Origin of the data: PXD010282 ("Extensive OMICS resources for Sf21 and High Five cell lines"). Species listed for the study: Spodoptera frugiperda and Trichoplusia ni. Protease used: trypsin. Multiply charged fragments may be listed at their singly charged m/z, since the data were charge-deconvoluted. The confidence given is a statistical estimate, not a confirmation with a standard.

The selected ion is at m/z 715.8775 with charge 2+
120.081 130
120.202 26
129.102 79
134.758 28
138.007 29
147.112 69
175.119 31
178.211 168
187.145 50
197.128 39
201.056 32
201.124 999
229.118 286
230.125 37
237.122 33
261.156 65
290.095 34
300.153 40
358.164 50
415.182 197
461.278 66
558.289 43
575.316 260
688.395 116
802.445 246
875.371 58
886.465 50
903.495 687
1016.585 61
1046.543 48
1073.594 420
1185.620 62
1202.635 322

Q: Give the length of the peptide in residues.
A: It has 13 residues.

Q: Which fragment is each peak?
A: {"147.112": "y1", "261.156": "y2", "461.278": "y4", "575.316": "y5", "688.395": "y6", "802.445": "y7", "903.495": "y8", "1016.585": "y9", "1073.594": "y10", "1202.635": "y11", "229.118": "b2", "358.164": "b3", "415.182": "b4", "129.102": "y1-H2O", "558.289": "y5-NH3", "886.465": "y8-NH3", "1185.620": "y11-NH3", "201.124": "a2", "300.153": "int(IEG)"}

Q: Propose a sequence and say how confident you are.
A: DIEGLTNLNSLNK (99%)

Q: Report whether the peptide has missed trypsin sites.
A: No site was missed.

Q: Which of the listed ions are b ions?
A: b2, b3 and b4.

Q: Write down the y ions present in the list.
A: y1, y2, y4, y5, y6, y7, y8, y9, y10 and y11.